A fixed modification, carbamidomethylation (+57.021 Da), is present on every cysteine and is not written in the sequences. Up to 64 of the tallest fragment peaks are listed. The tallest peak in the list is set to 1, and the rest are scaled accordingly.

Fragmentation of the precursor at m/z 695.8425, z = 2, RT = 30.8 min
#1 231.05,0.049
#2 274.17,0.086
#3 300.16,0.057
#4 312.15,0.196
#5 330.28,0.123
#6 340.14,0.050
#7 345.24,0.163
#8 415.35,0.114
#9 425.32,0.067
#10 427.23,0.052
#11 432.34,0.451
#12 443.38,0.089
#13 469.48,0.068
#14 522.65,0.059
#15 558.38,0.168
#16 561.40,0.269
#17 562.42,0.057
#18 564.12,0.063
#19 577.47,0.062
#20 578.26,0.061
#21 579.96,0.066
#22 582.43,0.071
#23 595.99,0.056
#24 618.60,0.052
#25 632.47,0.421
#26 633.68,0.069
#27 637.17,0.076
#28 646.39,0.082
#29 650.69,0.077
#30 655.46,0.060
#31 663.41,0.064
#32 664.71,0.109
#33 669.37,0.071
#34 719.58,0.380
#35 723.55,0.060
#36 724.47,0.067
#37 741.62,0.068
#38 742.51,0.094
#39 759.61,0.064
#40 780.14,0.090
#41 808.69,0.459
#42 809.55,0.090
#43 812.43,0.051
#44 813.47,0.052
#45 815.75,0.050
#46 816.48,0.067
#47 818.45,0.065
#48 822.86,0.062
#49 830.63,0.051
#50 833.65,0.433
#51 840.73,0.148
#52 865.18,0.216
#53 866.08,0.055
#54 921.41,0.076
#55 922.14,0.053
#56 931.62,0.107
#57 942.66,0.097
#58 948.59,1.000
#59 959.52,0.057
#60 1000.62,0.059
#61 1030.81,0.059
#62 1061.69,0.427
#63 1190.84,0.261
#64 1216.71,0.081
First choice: VTEIDNSAESAVR (confidence 0.99)
Modifications: none
Monoisotopic mass: 1389.6736 Da
Mass error: -2.3 ppm
Share of listed intensity explained: 65%
Bond coverage: 12 of 12
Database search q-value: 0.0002
Observed mass: 1389.670 Da
Fragment ions:
#1 231.05,0.049 = ?
#2 274.17,0.086 = y2
#3 300.16,0.057 = ?
#4 312.15,0.196 = b3-H2O
#5 330.28,0.123 = b3
#6 340.14,0.050 = ?
#7 345.24,0.163 = y3
#8 415.35,0.114 = a4 or y4-NH3
#9 425.32,0.067 = b4-H2O
#10 427.23,0.052 = ?
#11 432.34,0.451 = y4
#12 443.38,0.089 = b4
#13 469.48,0.068 = ?
#14 522.65,0.059 = ?
#15 558.38,0.168 = b5
#16 561.40,0.269 = y5
#17 562.42,0.057 = y5 M+1
#18 564.12,0.063 = ?
#19 577.47,0.062 = ?
#20 578.26,0.061 = ?
#21 579.96,0.066 = ?
#22 582.43,0.071 = ?
#23 595.99,0.056 = y11²⁺
#24 618.60,0.052 = ?
#25 632.47,0.421 = y6
#26 633.68,0.069 = ?
#27 637.17,0.076 = ?
#28 646.39,0.082 = y12²⁺
#29 650.69,0.077 = ?
#30 655.46,0.060 = b6-NH3
#31 663.41,0.064 = ?
#32 664.71,0.109 = ?
#33 669.37,0.071 = ?
#34 719.58,0.380 = y7
#35 723.55,0.060 = ?
#36 724.47,0.067 = ?
#37 741.62,0.068 = ?
#38 742.51,0.094 = b7-NH3
#39 759.61,0.064 = b7
#40 780.14,0.090 = ?
#41 808.69,0.459 = ?
#42 809.55,0.090 = ?
#43 812.43,0.051 = b8-H2O
#44 813.47,0.052 = b8-NH3
#45 815.75,0.050 = ?
#46 816.48,0.067 = y8-NH3
#47 818.45,0.065 = ?
#48 822.86,0.062 = ?
#49 830.63,0.051 = b8
#50 833.65,0.433 = y8
#51 840.73,0.148 = ?
#52 865.18,0.216 = ?
#53 866.08,0.055 = ?
#54 921.41,0.076 = ?
#55 922.14,0.053 = ?
#56 931.62,0.107 = y9-NH3 or a9
#57 942.66,0.097 = ?
#58 948.59,1.000 = y9
#59 959.52,0.057 = b9
#60 1000.62,0.059 = ?
#61 1030.81,0.059 = ?
#62 1061.69,0.427 = y10
#63 1190.84,0.261 = y11
#64 1216.71,0.081 = b12

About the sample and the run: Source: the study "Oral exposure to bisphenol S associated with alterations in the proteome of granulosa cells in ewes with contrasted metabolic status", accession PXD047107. This one is from Ovis aries. The study examines how chronic oral bisphenol S exposure (0 or 50 µg/kg/day) affects the granulosa cell proteome of ewes on restricted or well-fed diets, in a 2x2 design with 4 pooled biological replicates per group. Experimental condition: strain: Ile-de-France; material: granulosa cells from preovulatory follicles; fraction: gel band 1. Enzyme: trypsin. Instrument: LTQ Orbitrap Velos. Expect fragment mass errors of up to 0.5 m/z.